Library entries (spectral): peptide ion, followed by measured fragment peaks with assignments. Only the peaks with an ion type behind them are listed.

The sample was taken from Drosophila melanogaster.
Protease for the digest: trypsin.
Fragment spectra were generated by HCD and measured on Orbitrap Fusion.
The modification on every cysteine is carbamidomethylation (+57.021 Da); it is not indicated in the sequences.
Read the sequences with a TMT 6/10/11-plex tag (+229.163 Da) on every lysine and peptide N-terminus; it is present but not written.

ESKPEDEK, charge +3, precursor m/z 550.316
230.170;100% [tag ion]
331.217;10% [a1]
342.128;3% [internal PED]
359.212;25% [b1]
376.275;27% [y1]
402.254;18% [b3 2+]
418.249;5% [a2]
423.723;4% [y5 2+]
446.244;14% [b2]
487.307;6% [y2-H2O]
505.317;47% [y2]
515.302;8% [b5 2+]
544.310;3% [prec-H2O 3+]
572.815;51% [b6 2+]
602.352;11% [y6 2+]
620.345;21% [y3]
637.338;9% [b7 2+]
645.868;21% [y7 2+]
749.384;9% [y4]
803.503;4% [b3]
846.439;75% [y5]
1144.623;5% [b6]
Match probability: 99%

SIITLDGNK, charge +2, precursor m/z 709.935
187.144;3% [internal IT-CO]
215.139;2% [internal IT]
230.170;100% [tag ion]
289.207;14% [a1]
317.202;58% [b1]
376.275;21% [y1]
402.291;28% [a2]
412.275;7% [b2-H2O]
430.286;62% [b2]
473.292;3% [y2-NH3]
490.319;7% [y2]
515.375;10% [a3]
530.314;2% [y3-NH3]
543.370;40% [b3]
547.340;72% [y3]
616.423;3% [a4]
626.407;8% [b4-H2O]
644.418;33% [b4]
645.340;2% [y4-NH3]
662.367;27% [y4]
700.930;9% [prec-H2O 2+]
701.421;2% [prec-NH3 2+]
729.507;3% [a5]
739.491;6% [b5-H2O]
757.501;10% [b5]
775.451;21% [y5]
854.518;3% [b6-H2O]
858.487;2% [y6-H2O]
859.474;2% [y6-NH3]
872.528;45% [b6]
876.498;37% [y6]
929.550;6% [b7]
971.574;1% [y7-H2O]
972.560;1% [y7-NH3]
989.582;24% [y7]
1015.599;2% [a8]
1043.593;7% [b8]
1102.671;9% [y8]
Match probability: 99%